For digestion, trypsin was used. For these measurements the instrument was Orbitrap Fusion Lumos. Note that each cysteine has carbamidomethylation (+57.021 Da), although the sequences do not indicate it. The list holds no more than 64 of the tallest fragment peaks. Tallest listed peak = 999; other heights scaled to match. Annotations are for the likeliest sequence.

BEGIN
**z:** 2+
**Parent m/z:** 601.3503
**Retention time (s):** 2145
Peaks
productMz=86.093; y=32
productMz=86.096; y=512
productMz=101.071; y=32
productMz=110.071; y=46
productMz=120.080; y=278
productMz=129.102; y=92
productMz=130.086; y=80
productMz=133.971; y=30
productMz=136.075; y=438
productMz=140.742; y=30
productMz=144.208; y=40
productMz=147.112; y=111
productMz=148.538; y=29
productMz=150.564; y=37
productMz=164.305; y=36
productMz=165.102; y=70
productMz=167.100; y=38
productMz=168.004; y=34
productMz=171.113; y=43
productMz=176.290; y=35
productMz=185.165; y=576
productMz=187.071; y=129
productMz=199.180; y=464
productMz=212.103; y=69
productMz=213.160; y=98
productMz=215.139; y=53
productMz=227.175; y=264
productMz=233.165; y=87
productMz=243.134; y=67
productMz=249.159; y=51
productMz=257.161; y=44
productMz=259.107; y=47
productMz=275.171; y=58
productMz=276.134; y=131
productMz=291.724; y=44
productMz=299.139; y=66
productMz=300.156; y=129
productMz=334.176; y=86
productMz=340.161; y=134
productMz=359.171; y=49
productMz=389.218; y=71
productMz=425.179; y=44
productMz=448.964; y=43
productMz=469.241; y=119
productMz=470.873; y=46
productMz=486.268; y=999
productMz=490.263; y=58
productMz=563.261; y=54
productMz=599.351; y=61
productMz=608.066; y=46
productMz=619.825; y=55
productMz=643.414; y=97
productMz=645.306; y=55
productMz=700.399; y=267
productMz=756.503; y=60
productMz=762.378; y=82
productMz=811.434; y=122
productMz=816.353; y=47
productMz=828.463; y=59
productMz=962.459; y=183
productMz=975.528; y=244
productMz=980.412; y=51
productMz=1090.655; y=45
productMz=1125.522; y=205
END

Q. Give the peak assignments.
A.
86.10,Imm-L/I
101.07,Imm-Q
120.08,Imm-F
129.10,y1-H2O
130.09,y1-NH3
147.11,y1
199.18,a2
212.10,int PN
215.14,int TI
227.18,b2
257.16,y2-H2O
275.17,y2
276.13,int FQ
340.16,int PNQ
389.22,y3
469.24,y4-NH3
486.27,y4
490.26,int LFQT
599.35,y5
700.40,y6
811.43,y7-NH3
828.46,y7
975.53,y8

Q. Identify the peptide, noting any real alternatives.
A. ILFQTIPNQK
P(correct): 0.99

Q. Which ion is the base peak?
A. The ion at m/z 486.268 is y4, corresponding to the last 4 residues (PNQK), charge 1+.